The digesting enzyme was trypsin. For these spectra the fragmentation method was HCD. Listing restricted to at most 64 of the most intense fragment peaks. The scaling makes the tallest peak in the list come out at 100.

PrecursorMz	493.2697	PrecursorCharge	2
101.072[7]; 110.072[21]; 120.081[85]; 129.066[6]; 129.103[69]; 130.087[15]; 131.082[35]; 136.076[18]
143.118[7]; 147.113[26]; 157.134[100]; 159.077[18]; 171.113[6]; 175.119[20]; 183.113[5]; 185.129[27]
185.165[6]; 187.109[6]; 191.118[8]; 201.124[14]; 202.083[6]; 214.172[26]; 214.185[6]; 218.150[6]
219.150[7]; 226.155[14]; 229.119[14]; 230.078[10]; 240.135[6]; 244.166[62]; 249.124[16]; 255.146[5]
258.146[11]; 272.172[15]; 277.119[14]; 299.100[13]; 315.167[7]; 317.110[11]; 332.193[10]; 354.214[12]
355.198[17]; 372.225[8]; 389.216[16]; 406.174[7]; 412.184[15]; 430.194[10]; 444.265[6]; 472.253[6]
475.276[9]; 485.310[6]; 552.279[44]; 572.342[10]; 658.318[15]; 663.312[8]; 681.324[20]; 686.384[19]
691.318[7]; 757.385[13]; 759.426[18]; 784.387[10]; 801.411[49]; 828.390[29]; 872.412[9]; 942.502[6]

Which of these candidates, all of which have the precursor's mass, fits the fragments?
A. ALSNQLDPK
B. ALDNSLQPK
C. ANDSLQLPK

ALDNSLQPK, labeled B. Matched ions (b and y): 4 for A, 8 for B and 3 for C.

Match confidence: very high
Identified fragments:
- 101.072: imm Q
- 129.103: y1-H2O
- 130.087: y1-NH3
- 147.113: y1
- 157.134: a2
- 185.129: b2
- 226.155: y2-H2O
- 244.166: y2
- 299.100: DNS-H2O internal
- 315.167: NSL internal
- 317.110: DNS internal
- 354.214: y3-H2O
- 355.198: y3-NH3
- 372.225: y3
- 430.194: LDNS internal
- 485.310: y4
- 572.342: y5
- 686.384: y6
- 784.387: y7-NH3
- 801.411: y7